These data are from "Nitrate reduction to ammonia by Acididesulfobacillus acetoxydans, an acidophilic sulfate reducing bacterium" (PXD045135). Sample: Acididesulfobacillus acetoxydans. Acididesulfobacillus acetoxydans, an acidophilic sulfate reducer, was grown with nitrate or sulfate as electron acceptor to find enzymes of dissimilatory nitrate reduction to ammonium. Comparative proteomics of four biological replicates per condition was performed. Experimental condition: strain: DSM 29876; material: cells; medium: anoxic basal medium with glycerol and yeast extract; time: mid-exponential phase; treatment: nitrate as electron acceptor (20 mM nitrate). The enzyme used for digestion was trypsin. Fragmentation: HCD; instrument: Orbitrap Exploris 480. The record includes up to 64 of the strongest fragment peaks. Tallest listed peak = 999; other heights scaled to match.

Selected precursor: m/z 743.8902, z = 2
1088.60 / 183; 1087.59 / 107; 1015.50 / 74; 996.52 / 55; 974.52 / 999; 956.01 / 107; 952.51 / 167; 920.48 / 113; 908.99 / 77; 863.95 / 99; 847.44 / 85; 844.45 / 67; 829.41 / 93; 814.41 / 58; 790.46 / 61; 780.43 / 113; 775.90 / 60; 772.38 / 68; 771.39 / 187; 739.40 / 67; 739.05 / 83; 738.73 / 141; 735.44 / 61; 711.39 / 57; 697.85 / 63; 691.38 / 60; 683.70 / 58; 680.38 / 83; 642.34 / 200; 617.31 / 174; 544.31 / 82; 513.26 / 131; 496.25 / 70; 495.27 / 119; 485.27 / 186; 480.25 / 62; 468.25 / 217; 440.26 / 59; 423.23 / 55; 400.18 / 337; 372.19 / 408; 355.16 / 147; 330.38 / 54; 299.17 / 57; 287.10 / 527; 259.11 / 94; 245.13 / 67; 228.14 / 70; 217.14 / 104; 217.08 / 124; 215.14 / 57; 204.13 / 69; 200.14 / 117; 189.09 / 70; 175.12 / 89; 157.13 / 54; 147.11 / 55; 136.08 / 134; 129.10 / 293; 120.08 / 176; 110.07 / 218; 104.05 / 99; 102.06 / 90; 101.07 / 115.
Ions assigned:
imm E	102.06
imm H	110.07
imm F	120.08
y(1)-H2O	129.10
y(1)	147.11
y(2)	204.13
a(3)	259.11
b(3)	287.10
a(4)	372.19
b(4)	400.18
y(4)	480.25
a(5)	485.27
int(PFLH)	495.27
b(5)	513.26
y(5)	617.31
int(PFLHF)	642.34
int(PFLHFE)	771.39
y(8)	974.52
y(9)	1087.59
Peptide: GDNLLPFLHFEGK [firm, 99%]
Modifications: none; Chemical formula: C70H103N17O19; Theoretical neutral mass: 1485.7616 Da; Cleavages seen: 7 of 12; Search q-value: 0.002; From protein: CO dehydrogenase/acetyl-CoA synthase delta subunit (DEACI_1301, A0A8S0Y3A1); Measured neutral mass: 1485.766 Da; Peptide ends: one end was not made by the enzyme; Order not fixed by the main ion series: G1-N3, P6-L8, F10-E11